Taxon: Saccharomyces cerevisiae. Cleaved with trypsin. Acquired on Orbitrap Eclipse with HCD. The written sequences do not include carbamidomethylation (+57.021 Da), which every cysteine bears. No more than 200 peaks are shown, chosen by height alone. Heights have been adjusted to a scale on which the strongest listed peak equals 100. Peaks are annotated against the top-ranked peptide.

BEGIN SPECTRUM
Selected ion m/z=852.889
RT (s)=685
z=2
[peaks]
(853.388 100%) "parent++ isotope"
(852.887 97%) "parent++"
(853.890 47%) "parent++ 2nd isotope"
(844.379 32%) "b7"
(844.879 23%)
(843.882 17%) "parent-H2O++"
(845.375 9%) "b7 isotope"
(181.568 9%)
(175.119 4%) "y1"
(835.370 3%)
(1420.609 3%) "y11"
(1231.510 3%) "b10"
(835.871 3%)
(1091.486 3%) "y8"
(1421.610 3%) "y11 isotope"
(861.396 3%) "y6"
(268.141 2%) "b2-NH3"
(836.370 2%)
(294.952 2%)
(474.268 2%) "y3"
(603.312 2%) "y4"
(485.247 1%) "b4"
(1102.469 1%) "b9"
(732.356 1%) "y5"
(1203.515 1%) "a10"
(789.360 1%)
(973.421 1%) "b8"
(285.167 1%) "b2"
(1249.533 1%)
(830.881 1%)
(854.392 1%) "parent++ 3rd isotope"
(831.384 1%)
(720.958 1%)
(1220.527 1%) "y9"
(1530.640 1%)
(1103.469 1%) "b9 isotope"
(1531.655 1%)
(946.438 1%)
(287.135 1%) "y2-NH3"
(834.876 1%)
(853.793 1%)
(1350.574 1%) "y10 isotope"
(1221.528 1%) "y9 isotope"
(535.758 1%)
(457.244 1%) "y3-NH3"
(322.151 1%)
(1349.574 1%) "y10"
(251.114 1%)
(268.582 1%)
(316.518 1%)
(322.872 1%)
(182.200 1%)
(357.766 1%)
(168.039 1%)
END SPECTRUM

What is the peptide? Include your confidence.
1) QRAEETEEEEK(ac)ER: 0.99

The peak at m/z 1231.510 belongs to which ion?
m/z 1231.510 is assigned as b10, that is, the first 10 residues (QRAEETEEEE), charge 1+.

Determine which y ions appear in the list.
y1, y3, y4, y5, y6, y8, y9, y10 and y11.

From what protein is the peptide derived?
GTP cyclohydrolase 1 (FOL2, P51601), residues 45 to 57.